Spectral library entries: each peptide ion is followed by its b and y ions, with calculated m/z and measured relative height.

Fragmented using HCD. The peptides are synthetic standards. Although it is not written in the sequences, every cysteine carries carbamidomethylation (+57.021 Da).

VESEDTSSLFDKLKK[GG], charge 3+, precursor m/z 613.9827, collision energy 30
1) 229.118[45] b2
2) 261.156[24] y1
3) 316.150[3] b3
4) 389.251[12] y2
5) 446.766[2] y6^2+
6) 502.335[5] y3
7) 546.824[3] y8^2+
8) 590.340[8] y9^2+
9) 630.430[8] y4
10) 640.864[15] y10^2+
11) 698.378[23] y11^2+
12) 745.457[10] y5
13) 762.899[10] y12^2+
14) 790.396[1] b14^2+
15) 806.415[100] y13^2+
16) 870.936[27] y14^2+
17) 892.525[14] y6
18) 1005.609[5] y7
19) 1092.641[6] y8
20) 1179.673[5] y9
21) 1280.721[1] y10
22) 1395.748[1] y11

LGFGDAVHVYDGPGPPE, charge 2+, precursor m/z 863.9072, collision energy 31
1) 171.113[2] b2
2) 245.113[36] y2
3) 342.166[100] y3
4) 399.187[7] y4
5) 490.230[2] b5
6) 496.240[14] y5
7) 553.262[10] y6
8) 561.267[2] b6
9) 616.291[2] b12^2+
10) 660.335[2] b7
11) 668.289[2] y7
12) 693.328[3] b14^2+
13) 741.854[2] b15^2+
14) 797.394[11] b8
15) 831.352[2] y8
16) 896.462[14] b9
17) 1059.526[4] b10
18) 1067.479[3] y10
19) 1174.553[7] b11
20) 1231.574[10] b12
21) 1385.648[17] b14
22) 1409.633[1] y14
23) 1482.701[1] b15

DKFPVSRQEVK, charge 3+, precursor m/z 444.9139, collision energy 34
1) 147.113[60] y1
2) 244.129[25] b2
3) 246.181[25] y2
4) 373.711[2] y6^2+
5) 391.198[12] b3
6) 423.246[11] y7^2+
7) 471.772[100] y8^2+
8) 479.759[1] b8^2+
9) 488.250[2] b4
10) 503.282[1] y4
11) 544.280[6] b9^2+
12) 545.306[54] y9^2+
13) 609.354[3] y10^2+
14) 659.383[2] y5
15) 746.416[10] y6
16) 845.484[9] y7
17) 942.537[4] y8

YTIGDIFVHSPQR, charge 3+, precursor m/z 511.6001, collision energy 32
1) 175.119[13] y1
2) 265.118[40] b2
3) 303.178[2] y2
4) 312.664[19] y5^2+
5) 362.198[10] y6^2+
6) 400.230[30] y3
7) 435.733[23] y7^2+
8) 487.262[64] y4
9) 492.275[27] y8^2+
10) 549.788[12] y9^2+
11) 578.299[85] y10^2+
12) 624.321[100] y5
13) 634.841[76] y11^2+
14) 663.335[2] b6
15) 685.365[25] y12^2+
16) 723.390[43] y6
17) 870.458[47] y7
18) 983.542[4] y8
19) 1098.569[3] y9
20) 1155.591[15] y10

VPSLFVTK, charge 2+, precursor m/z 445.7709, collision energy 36
1) 147.113[29] y1
2) 197.128[10] b2
3) 248.160[62] y2
4) 284.160[4] b3
5) 347.229[33] y3
6) 396.237[43] y7^2+
7) 397.245[3] b4
8) 494.297[35] y4
9) 544.313[14] b5
10) 607.381[29] y5
11) 694.413[100] y6
12) 791.466[25] y7

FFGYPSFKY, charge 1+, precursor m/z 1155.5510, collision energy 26
1) 295.144[3] b2
2) 310.176[5] y2
3) 352.166[9] b3
4) 457.245[4] y3
5) 515.229[5] b4
6) 544.277[2] y4
7) 612.282[3] b5
8) 641.329[100] y5
9) 699.314[6] b6
10) 804.393[8] y6
11) 846.382[14] b7
12) 861.414[18] y7
13) 974.477[15] b8
14) 1008.483[4] y8

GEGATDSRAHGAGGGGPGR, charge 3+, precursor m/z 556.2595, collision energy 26
1) 187.071[19] b2
2) 244.093[13] b3
3) 279.143[1] y7^2+
4) 315.130[7] b4
5) 411.702[4] y10^2+
6) 416.178[1] b5
7) 443.236[2] y5
8) 491.720[21] b10^2+
9) 500.258[4] y6
10) 520.231[11] b11^2+
11) 525.271[1] y12^2+
12) 531.205[3] b6
13) 555.750[21] b12^2+
14) 557.279[19] y7
15) 568.787[27] y13^2+
16) 584.260[6] b13^2+
17) 612.771[3] b14^2+
18) 626.300[25] y14^2+
19) 628.316[8] y8
20) 669.793[1] b16^2+
21) 676.824[66] y15^2+
22) 685.338[26] y9
23) 712.343[12] y16^2+
24) 740.854[100] y17^2+
25) 746.830[1] b18^2+
26) 845.375[4] b9
27) 982.434[2] b10

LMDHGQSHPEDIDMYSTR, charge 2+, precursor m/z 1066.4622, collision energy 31
1) 175.119[10] y1
2) 276.167[3] y2
3) 360.159[1] b3
4) 363.199[6] y3
5) 497.218[10] b4
6) 526.262[8] y4
7) 554.239[10] b5
8) 657.302[49] y5
9) 682.298[23] b6
10) 738.315[4] b13^2+
11) 769.330[15] b7
12) 772.329[8] y6
13) 789.846[2] y13^2+
14) 818.357[13] y14^2+
15) 885.413[29] y7
16) 886.886[52] y15^2+
17) 906.389[25] b8
18) 944.400[12] y16^2+
19) 1000.440[8] y8
20) 1009.920[3] y17^2+
21) 1129.483[5] y9
22) 1132.484[2] b10
23) 1226.536[100] y10
24) 1247.511[7] b11
25) 1360.595[2] b12
26) 1363.595[21] y11
27) 1450.627[19] y12
28) 1475.622[9] b13
29) 1578.685[5] y13
30) 1635.707[10] y14

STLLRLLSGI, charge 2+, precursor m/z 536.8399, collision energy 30
1) 132.102[33] y1
2) 189.087[31] b2
3) 189.123[46] y2
4) 276.155[37] y3
5) 302.171[7] b3
6) 389.239[4] y4
7) 442.800[4] y8^2+
8) 471.293[3] b9^2+
9) 502.324[3] y5
10) 571.356[14] b5
11) 658.425[31] y6
12) 684.440[16] b6
13) 771.509[55] y7
14) 797.524[68] b7
15) 884.593[100] y8
16) 941.578[32] b9

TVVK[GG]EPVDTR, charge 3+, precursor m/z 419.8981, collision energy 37
1) 175.119[16] y1
2) 201.123[18] b2
3) 276.167[100] y2
4) 294.161[4] y5^2+
5) 391.194[19] y3
6) 490.262[8] y4
7) 587.315[52] y5
8) 716.357[18] y6
9) 958.495[3] y7

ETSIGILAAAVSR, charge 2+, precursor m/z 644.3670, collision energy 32
1) 175.119[8] y1
2) 231.098[6] b2
3) 262.151[6] y2
4) 318.130[9] b3
5) 361.219[6] y3
6) 432.257[12] y4
7) 488.235[4] b5
8) 503.294[25] y5
9) 574.331[49] y6
10) 601.319[2] b6
11) 687.415[76] y7
12) 800.499[20] y8
13) 857.520[100] y9
14) 970.604[12] y10
15) 1057.636[14] y11

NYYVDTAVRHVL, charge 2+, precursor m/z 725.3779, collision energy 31
1) 132.102[10] y1
2) 231.170[8] y2
3) 278.114[77] b2
4) 368.229[6] y3
5) 398.245[4] y7^2+
6) 441.177[89] b3
7) 505.293[6] y9^2+
8) 524.330[22] y4
9) 540.245[7] b4
10) 586.825[27] y10^2+
11) 610.296[38] b10^2+
12) 623.399[16] y5
13) 655.272[6] b5
14) 659.831[20] b11^2+
15) 668.356[21] y11^2+
16) 694.436[18] y6
17) 795.484[45] y7
18) 910.510[100] y8
19) 926.425[12] b8
20) 1009.579[94] y9
21) 1082.526[10] b9
22) 1172.642[71] y10
23) 1219.585[11] b10

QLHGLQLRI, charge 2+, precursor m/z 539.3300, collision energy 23
1) 132.102[6] y1
2) 242.150[9] b2
3) 288.203[5] y2
4) 379.209[15] b3
5) 418.759[100] y7^2+
6) 436.230[3] b4
7) 473.783[18] b8^2+
8) 475.301[11] y8^2+
9) 529.346[9] y4
10) 642.430[5] y5
11) 677.373[3] b6
12) 699.451[41] y6
13) 836.510[44] y7

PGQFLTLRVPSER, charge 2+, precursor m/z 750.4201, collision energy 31
1) 155.081[5] b2
2) 175.119[100] y1
3) 283.140[42] b3
4) 304.162[5] y2
5) 430.208[23] b4
6) 488.246[31] y4
7) 543.293[9] b5
8) 587.315[17] y5
9) 609.354[4] y10^2+
10) 644.340[4] b6
11) 673.383[10] y11^2+
12) 701.894[9] y12^2+
13) 913.525[13] b8
14) 1012.594[17] b9
15) 1325.721[42] b12